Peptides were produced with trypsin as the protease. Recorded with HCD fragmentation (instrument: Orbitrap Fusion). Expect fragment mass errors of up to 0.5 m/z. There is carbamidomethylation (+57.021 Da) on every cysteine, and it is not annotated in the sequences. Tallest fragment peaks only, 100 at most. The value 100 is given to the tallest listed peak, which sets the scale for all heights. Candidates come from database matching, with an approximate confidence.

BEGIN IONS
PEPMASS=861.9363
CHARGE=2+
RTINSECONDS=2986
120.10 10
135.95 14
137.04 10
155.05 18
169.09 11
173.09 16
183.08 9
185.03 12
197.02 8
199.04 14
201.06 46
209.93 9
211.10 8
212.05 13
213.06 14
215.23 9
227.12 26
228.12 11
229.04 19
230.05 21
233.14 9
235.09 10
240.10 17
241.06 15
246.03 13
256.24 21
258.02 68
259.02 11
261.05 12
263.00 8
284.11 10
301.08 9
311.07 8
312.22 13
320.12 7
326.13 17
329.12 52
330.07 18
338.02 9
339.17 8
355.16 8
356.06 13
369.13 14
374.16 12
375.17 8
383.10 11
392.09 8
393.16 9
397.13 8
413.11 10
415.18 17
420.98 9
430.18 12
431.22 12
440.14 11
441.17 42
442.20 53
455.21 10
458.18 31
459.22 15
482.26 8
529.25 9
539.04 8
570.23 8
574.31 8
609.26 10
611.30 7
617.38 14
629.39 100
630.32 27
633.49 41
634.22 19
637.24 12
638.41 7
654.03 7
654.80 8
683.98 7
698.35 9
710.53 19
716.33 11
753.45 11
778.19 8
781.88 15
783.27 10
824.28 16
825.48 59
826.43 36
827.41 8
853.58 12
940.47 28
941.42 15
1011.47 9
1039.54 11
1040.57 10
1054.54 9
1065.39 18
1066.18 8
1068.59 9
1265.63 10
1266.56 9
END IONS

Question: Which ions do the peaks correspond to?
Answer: [(135.95, "Imm-Y"), (155.05, "y(1)"), (173.09, "a(2)"), (183.08, "b(2)-H2O"), (201.06, "b(2)"), (256.24, "y(2)"), (301.08, "a(3)"), (311.07, "b(3)-H2O"), (329.12, "b(3)"), (369.13, "y(3)"), (430.18, "a(4)"), (440.14, "b(4)-H2O"), (441.17, "b(4)-NH3"), (458.18, "b(4)"), (611.30, "y(5)-H2O"), (629.39, "y(5)"), (630.32, "y(5) isotope"), (633.49, "y(11)^2+"), (783.27, "b(7)"), (825.48, "y(7)"), (826.43, "y(7) isotope"), (940.47, "y(8)"), (941.42, "y(8) isotope"), (1039.54, "y(9)"), (1265.63, "y(11)"), (1266.56, "y(11) isotope")]

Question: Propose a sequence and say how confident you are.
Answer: AEQEPEVDPVPYITK[+8.0142]
Conf.: very strong

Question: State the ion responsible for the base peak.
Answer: Ion y(5) is the peak at m/z 629.39: the last 5 residues (PYITK), charge 1+.

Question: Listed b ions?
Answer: b2, b3, b4 and b7.

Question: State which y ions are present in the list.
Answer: y1, y2, y3, y5, y7, y8, y9 and y11.